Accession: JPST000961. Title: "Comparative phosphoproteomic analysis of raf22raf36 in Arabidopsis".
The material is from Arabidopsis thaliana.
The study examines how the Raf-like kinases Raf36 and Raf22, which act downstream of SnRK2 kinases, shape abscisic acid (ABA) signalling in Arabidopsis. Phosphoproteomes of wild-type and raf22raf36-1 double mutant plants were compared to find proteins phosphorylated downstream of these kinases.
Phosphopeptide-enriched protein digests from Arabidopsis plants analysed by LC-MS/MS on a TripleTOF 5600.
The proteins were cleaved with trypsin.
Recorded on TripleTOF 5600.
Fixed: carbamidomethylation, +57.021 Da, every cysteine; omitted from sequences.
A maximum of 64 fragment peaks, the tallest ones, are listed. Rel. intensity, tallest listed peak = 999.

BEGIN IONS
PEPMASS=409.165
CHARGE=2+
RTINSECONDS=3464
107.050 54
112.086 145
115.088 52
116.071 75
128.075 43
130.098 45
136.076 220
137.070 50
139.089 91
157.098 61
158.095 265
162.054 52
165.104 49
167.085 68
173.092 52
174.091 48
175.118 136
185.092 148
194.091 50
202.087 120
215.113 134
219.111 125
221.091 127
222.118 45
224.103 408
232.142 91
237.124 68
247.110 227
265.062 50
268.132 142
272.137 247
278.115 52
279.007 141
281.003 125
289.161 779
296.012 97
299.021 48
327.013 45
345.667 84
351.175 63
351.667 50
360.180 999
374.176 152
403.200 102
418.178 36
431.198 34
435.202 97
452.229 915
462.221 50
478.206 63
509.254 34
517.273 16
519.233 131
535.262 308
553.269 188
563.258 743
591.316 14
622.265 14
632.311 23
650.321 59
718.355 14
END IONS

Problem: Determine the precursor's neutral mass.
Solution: 816.315 Da; that is (m/z − 1.00728) times 2.

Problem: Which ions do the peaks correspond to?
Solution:
y1 +R: 175.118
y2 +G: 232.142
y3 +G: 289.161
y4 +Y: 452.229
y5 +T: 553.269
y6 +P: 650.321
b2 +S(ph)P: 265.062
y1-NH3: 158.095
y2-NH3: 215.113
y3-NH3: 272.137
y4-NH3: 435.202
y5-H2O: 535.262
y6-H2O: 632.311
b3-H3PO4: 268.132
b4-H3PO4: 431.198
parent-H3PO4²⁺: 360.180
int(YG): 221.091
int(YGG): 278.115
immonium R-NH3: 112.086
immonium Y: 136.076

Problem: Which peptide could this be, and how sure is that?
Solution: S(ph)PTYGGR - 99%

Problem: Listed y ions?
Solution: y1, y2, y3, y4, y5 and y6.

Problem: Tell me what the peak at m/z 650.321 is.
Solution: mz=650.321; ion=y6; description=the last 6 residues (PTYGGR), charge 1+

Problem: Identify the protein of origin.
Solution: Serine/arginine-rich splicing factor RSZ22A (RSZ22A, Q9SJA6), residues 136 to 142 (not unique: other genes encoding it, 3).

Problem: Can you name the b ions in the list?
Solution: b2.